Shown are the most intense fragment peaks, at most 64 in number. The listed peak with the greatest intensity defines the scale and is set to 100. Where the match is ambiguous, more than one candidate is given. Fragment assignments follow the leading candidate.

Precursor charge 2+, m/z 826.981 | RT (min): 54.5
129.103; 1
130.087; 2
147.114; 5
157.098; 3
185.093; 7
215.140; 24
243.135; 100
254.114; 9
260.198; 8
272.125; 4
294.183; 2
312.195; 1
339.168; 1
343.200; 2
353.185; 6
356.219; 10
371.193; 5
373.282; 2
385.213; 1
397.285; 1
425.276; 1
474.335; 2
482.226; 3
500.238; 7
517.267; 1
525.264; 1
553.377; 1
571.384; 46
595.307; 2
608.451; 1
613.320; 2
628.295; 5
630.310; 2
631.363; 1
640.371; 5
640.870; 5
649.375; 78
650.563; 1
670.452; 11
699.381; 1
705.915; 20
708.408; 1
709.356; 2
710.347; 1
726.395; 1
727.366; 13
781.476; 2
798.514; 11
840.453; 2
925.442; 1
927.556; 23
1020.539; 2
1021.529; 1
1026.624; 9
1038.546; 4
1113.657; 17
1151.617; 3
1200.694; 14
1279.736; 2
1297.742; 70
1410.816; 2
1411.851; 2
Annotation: y1 +K (147.114) | y2 +I (260.198) | y3 +I (373.282) | y4 +T (474.335) | y5 +P (571.384) | y6 +V (670.452) | y7 +Q (798.514) | y8 +Q[+0.9840] (927.556) | y9 +V (1026.624) | y10 +S (1113.657) | y11 +S (1200.694) | y12 +P (1297.742) | y12^2 (649.375) | y13 +I (1410.816) | y13^2 (705.915) | b2 +IE (243.135) | b3 +I (356.219) | y1-H2O (129.103) | y1-NH3 (130.087) | y5-H2O (553.377) | y12-H2O (1279.736) | y12-H2O^2 (640.371) | a2 (215.140) | int PS-CO (157.098) | int PS (185.093) | int PSS-H2O (254.114) | int PSS (272.125) | int PTI-H2O (294.183) | int PTI (312.195) | int PSSV (371.193) | int IPSS (385.213) | int PTII (425.276) | int PSSVQ[+0.9840] (500.238) | int PSSVQ[+0.9840]Q (628.295) | y12-H2O^2+i (640.870)
Top candidate: IEIPSSVQ[+0.9840]QVPTIIK
Reliability: confident, 98%
Calculated mass: 1651.9396 Da
Bonds covered: 13 of 14
Protein match: Neural cell adhesion molecule L1-like protein (CHL1, O00533)
Residues: 25-39
Measured neutral mass: 1651.947 Da

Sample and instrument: The sample was prepared from Homo sapiens. Ion dissociation was performed by HCD.